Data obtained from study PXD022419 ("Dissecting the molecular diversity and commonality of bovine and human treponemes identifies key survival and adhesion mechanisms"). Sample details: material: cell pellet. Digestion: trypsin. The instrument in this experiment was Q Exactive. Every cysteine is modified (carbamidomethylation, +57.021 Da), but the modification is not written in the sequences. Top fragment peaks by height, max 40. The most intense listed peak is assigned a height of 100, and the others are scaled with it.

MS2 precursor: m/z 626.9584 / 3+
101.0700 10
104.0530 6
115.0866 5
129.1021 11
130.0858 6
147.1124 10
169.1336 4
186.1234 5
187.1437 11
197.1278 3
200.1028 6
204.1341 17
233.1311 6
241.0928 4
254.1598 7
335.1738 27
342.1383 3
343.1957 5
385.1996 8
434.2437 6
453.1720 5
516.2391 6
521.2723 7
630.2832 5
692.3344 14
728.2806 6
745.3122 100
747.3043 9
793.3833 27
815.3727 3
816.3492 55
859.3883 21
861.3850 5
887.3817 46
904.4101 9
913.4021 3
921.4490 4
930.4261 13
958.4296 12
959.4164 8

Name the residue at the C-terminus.
K = lysine.

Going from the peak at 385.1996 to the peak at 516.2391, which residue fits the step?
gap=131.0395; residue=methionine (M); residue mass=131.0405

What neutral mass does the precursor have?
It comes to 1877.853 Da, via (m/z − 1.00728) × 3.

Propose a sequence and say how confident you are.
#1 RPMMNDAAAQTGNSVMGK - 0.99

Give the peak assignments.
m/z 147.1124: y1
m/z 204.1341: y2
m/z 335.1738: y3
m/z 434.2437: y4
m/z 521.2723: y5
m/z 692.3344: y7
m/z 793.3833: y8
m/z 921.4490: y9
m/z 254.1598: b2
m/z 385.1996: b3
m/z 516.2391: b4
m/z 630.2832: b5
m/z 745.3122: b6
m/z 816.3492: b7
m/z 887.3817: b8
m/z 958.4296: b9
m/z 129.1021: y1-18
m/z 130.0858: y1-17
m/z 186.1234: y2-18
m/z 904.4101: y9-17
m/z 728.2806: b6-17
m/z 859.3883: a8
m/z 930.4261: a9
m/z 200.1028: AQ internal
m/z 101.0700: Imm-Q
m/z 104.0530: Imm-M

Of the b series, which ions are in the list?
b2, b3, b4, b5, b6, b7, b8 and b9.

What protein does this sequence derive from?
DUF5640 domain-containing protein (HMPREF9195_00540, A0AA87TFS2, Treponema medium), residues 74 to 91.

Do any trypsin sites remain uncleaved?
The peptide contains none.

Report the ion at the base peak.
At m/z 745.3122 the ion is b6, which denotes the first 6 residues (RPMMND), charge 1+.